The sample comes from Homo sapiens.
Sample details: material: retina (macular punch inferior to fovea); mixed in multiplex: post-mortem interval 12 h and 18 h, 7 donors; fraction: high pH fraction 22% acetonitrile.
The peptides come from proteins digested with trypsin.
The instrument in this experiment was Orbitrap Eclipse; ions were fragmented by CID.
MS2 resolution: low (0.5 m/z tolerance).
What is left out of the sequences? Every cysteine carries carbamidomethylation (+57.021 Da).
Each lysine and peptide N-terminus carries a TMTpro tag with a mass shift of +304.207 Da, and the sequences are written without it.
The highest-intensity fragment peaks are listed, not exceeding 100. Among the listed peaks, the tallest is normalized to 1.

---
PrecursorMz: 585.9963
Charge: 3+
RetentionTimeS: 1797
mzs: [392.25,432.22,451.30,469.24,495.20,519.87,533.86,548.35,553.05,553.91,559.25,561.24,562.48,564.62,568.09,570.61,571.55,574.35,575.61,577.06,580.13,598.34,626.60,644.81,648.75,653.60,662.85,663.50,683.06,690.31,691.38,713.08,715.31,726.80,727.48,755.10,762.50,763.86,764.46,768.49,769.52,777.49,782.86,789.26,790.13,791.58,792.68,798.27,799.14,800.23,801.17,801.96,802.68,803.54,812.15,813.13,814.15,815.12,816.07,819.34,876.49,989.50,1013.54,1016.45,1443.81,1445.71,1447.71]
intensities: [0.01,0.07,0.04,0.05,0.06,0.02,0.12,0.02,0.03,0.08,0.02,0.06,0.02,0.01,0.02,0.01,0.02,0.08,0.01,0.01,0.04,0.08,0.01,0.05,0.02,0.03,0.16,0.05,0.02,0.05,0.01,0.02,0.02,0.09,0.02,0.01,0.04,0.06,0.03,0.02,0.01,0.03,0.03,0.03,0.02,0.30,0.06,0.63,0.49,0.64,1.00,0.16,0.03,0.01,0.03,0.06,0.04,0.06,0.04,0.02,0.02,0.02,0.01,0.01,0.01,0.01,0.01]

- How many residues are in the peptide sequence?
  The peptide has 9 residues.

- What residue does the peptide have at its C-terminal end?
  Arginine, written R.

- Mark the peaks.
  432.22 [y3] | 561.24 [y4] | 690.31 [y5] | 819.34 [y6] | 683.06 [y8++] | 533.86 [b4++] | 598.34 [b5++] | 662.85 [b6++] | 726.80 [b7++] | 791.58 [b8++] | 580.13 [prec-H2O+++] | 691.38 [y5 13C]

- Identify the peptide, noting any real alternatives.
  {"SLKEEEQER": "99%"}

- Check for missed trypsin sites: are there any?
  Cleavage was missed after K3, for a total of 1.

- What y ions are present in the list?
  y3, y4, y5, y6 and y8.